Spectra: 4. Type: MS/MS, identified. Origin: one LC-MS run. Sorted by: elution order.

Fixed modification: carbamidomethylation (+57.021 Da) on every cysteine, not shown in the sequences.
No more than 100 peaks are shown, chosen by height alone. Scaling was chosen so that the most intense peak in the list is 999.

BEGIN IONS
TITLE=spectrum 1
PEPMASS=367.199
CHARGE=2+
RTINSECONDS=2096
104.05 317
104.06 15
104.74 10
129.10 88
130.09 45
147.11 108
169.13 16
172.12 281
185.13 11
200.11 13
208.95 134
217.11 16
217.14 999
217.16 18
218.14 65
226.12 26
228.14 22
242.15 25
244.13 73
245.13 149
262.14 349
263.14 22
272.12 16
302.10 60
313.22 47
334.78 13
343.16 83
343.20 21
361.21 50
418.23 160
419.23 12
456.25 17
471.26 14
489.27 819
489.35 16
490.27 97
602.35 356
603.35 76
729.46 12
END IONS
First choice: MLAGVDK 0.99
Elemental formula: C31H56N8O10S
Bonds covered: 6 of 6
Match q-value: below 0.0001
Annotation:
  147.11 y1
  262.14 y2
  361.21 y3
  418.23 y4
  489.27 y5
  602.35 y6
  245.13 b2
  129.10 y1-H2O
  130.09 y1-NH3
  244.13 y2-H2O
  471.26 y5-H2O
  217.14 a2
  185.13 LA internal
  228.14 AGV internal
  242.15 LAG internal
  272.12 GVD internal
  343.16 AGVD internal
  104.05 immonium M
  218.14 a2 13C
  263.14 y2 13C
  419.23 y4 13C
  490.27 y5 13C
  603.35 y6 13C

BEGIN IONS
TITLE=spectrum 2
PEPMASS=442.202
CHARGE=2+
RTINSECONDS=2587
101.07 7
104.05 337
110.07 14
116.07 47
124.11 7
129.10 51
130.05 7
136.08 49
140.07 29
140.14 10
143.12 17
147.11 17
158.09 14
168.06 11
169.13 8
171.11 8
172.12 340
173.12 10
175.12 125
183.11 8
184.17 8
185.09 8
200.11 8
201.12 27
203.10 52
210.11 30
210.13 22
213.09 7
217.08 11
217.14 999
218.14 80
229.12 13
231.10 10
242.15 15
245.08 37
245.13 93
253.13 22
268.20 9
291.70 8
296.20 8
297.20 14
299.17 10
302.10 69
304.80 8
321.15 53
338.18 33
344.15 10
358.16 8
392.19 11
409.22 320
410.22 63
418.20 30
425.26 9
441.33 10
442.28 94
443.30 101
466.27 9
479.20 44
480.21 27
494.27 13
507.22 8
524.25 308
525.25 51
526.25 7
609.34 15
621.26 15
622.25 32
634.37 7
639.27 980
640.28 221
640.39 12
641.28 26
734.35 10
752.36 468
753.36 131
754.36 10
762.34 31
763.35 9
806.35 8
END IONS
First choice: MLDDAYR 0.99
Elemental formula: C37H58N10O13S
Bonds covered: 6 of 6
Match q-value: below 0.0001
Annotation:
  175.12 y1
  338.18 y2
  409.22 y3
  524.25 y4
  639.27 y5
  752.36 y6
  245.13 b2
  158.09 y1-NH3
  321.15 y2-NH3
  392.19 y3-NH3
  507.22 y4-NH3
  621.26 y5-H2O
  622.25 y5-NH3
  734.35 y6-H2O
  217.14 a2
  201.12 LD-CO internal
  229.12 LD internal
  302.10 DDA internal
  344.15 LDD internal
  104.05 immonium M
  136.08 immonium Y
  218.14 a2 13C
  410.22 y3 13C
  525.25 y4 13C
  526.25 y4 13C2
  640.28 y5 13C
  641.28 y5 13C2
  753.36 y6 13C
  754.36 y6 13C2

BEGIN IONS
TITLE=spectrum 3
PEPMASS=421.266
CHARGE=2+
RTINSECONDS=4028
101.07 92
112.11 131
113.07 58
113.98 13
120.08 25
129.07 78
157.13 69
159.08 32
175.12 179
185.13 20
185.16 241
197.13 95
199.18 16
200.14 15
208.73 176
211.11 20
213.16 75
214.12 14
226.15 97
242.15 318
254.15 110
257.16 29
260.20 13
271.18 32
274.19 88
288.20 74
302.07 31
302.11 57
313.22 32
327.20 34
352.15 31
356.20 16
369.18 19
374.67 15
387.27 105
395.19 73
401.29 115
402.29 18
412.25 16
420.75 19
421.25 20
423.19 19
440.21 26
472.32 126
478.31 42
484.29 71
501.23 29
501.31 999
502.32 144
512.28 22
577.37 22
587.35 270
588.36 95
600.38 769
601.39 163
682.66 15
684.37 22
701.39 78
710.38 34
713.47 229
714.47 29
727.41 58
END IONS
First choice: GALVNLVR 0.99
Elemental formula: C37H68N12O10
Bonds covered: 6 of 7
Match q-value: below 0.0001
Annotation:
  175.12 y1
  274.19 y2
  387.27 y3
  501.31 y4
  600.38 y5
  713.47 y6
  129.07 b2
  242.15 b3
  257.16 y2-NH3
  484.29 y4-NH3
  101.07 a2
  157.13 AL-CO internal
  185.13 AL internal
  185.16 LV-CO internal
  213.16 LV internal
  214.12 VN internal
  327.20 LVN internal
  502.32 y4 13C
  601.39 y5 13C
  714.47 y6 13C

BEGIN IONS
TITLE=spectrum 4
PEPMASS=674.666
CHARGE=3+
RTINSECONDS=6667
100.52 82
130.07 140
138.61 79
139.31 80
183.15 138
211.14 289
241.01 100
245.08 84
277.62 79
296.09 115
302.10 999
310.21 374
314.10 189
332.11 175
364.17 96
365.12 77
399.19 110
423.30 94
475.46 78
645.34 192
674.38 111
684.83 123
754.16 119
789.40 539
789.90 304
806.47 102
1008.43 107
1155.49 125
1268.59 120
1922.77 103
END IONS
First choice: EDSLPLVIFYHGWTGCK 0.90
Elemental formula: C94H136N22O26S
Bonds covered: 7 of 16
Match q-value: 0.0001
Annotation:
  364.17 y3
  1008.43 y8
  1155.49 y9
  1268.59 y10
  789.40 y13^2
  245.08 b2
  332.11 b3
  314.10 b3-H2O
  310.21 PLV internal
  423.30 LPLV internal
  789.90 y13^2 13C

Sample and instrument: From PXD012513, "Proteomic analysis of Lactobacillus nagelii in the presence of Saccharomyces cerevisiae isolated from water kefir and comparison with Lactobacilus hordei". Recorded for this sample: organism: Liquorilactobacillus hordei; strain: TMW 1.1822; material: whole culture cells; treatment: none (single culture); time: 10 hour; medium: water kefir medium. Protease used: trypsin. Instrument used: Q Exactive HF. Fragmentation used: HCD.